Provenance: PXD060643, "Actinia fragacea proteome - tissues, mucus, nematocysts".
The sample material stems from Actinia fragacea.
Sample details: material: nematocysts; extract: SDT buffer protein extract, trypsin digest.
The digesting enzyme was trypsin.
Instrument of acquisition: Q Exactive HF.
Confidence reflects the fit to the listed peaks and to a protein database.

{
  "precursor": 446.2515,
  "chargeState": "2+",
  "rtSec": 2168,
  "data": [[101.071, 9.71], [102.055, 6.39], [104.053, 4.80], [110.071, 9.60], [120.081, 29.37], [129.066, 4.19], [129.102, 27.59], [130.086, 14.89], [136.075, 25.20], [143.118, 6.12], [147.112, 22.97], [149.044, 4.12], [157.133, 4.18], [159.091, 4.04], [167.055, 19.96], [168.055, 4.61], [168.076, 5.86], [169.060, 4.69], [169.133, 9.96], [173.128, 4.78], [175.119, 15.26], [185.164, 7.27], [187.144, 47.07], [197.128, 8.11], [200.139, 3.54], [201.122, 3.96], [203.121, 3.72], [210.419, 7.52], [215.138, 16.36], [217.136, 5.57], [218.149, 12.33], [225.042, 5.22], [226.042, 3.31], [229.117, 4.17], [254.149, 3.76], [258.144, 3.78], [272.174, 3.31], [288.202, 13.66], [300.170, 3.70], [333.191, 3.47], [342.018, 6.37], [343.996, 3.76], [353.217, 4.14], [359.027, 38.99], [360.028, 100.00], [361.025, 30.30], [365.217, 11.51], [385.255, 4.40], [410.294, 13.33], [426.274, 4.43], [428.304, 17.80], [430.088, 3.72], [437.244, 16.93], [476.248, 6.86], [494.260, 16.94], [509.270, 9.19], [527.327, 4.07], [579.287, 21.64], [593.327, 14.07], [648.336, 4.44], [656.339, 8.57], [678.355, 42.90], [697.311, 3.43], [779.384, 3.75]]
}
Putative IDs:
1. QGLVEFAK: confident, 99%
Elemental formula: C41H66N10O12 | Precursor mass error: +2.6 ppm | Share of listed intensity explained: 29% | From protein: Bifunctional purine biosynthesis protein ATIC (LOC116304669, A0A6P8ITK9) | Position in protein: 19-26 | Precursor neutral mass: 890.488 Da
Peaks accounted for:
a1	101.071
E immonium	102.055
F immonium	120.081
y1-H2O	129.102
y1-NH3	130.086
y1	147.112
b2-H2O	168.076
b2-NH3	169.060
y2-H2O	200.139
y2-NH3	201.122
y2	218.149
y3	365.217
precursor-H2O 2+	437.244
y4-H2O	476.248
y4	494.260
b5-H2O	509.270
y5	593.327
b6-H2O	656.339